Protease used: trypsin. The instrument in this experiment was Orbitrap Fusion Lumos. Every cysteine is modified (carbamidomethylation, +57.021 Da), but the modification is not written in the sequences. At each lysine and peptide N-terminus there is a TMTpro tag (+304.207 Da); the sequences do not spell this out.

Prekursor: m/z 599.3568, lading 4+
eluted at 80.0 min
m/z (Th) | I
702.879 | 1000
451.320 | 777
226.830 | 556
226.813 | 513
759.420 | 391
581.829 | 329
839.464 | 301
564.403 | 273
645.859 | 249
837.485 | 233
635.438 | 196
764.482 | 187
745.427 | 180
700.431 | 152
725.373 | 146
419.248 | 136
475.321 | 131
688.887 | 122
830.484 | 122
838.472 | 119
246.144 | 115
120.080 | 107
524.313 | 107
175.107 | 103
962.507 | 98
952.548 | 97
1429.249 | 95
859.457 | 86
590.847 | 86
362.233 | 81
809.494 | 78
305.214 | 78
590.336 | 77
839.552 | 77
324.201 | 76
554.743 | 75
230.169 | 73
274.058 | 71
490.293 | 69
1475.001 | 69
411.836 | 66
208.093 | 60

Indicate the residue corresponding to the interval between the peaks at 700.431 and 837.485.
The difference is 137.054, which corresponds to histidine (H), residue mass 137.059.

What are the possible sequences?
GLPQHPIDQNLIEALK (confident, 99%)

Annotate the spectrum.
305.214 whole tag, 362.233 b1, 419.248 b5++, 451.320 y1, 475.321 b2, 524.313 b7++, 564.403 y2, 581.829 b8++, 635.438 y3, 645.859 b9++, 700.431 b4, 702.879 b10++, 759.420 b11++, 764.482 y4, 809.494 a5, 837.485 b5

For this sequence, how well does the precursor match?
The mass error is +2.2 ppm, as the calculated m/z is 599.3555.

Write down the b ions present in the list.
b1, b2, b4, b5, b7, b8, b9, b10 and b11.

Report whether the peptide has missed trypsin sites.
None.

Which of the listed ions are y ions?
y1, y2, y3 and y4.